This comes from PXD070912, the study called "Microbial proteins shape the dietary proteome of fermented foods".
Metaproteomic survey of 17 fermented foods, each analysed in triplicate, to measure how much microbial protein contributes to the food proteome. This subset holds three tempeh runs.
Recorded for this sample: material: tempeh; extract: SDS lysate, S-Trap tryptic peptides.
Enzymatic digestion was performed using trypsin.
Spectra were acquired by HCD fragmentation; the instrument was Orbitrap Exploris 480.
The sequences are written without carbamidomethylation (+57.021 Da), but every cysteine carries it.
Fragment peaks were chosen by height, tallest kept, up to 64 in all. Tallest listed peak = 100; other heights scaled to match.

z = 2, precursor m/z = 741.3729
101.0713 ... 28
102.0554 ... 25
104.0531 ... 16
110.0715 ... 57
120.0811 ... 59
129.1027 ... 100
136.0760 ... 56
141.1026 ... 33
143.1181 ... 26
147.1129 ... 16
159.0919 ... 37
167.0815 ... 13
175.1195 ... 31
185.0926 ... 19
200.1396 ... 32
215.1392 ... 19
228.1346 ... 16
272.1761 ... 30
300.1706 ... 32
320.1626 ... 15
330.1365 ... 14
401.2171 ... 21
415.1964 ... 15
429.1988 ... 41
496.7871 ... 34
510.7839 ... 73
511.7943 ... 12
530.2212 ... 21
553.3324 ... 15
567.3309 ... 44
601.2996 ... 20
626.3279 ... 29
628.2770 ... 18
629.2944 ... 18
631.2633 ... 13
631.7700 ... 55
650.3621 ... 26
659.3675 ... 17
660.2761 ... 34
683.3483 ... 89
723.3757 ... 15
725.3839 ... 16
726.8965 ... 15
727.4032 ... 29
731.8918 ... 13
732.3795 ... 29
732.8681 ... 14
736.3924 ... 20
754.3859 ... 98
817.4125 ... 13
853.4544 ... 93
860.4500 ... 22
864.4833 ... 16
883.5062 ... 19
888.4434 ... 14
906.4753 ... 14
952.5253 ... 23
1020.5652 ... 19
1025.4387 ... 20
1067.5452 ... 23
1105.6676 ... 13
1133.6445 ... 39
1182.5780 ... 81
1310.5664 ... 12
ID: LWDDVVAGPQPER
Probability: 0.99
PTMs: none
Elemental formula: C66H100N18O21
Theoretical neutral mass: 1480.7310 Da
Mass error: +0.1 ppm
Matched peaks:
* 754.3859 = y7
* 853.4544 = y8
* 683.3483 = y6
* 1182.5780 = y11
* 429.1988 = DDVV internal
* 159.0919 = imm(W)
* 300.1706 = b2
* 175.1195 = y1
* 272.1761 = a2
* 626.3279 = y5
* 101.0713 = imm(Q)
* 102.0554 = imm(E)
* 952.5253 = y9
* 1067.5452 = y10
* 401.2171 = y3
* 530.2212 = b4
* 601.2996 = a5
* 629.2944 = b5
* 228.1346 = VAG internal
* 415.1964 = b3
* 732.8681 = parent-NH3²⁺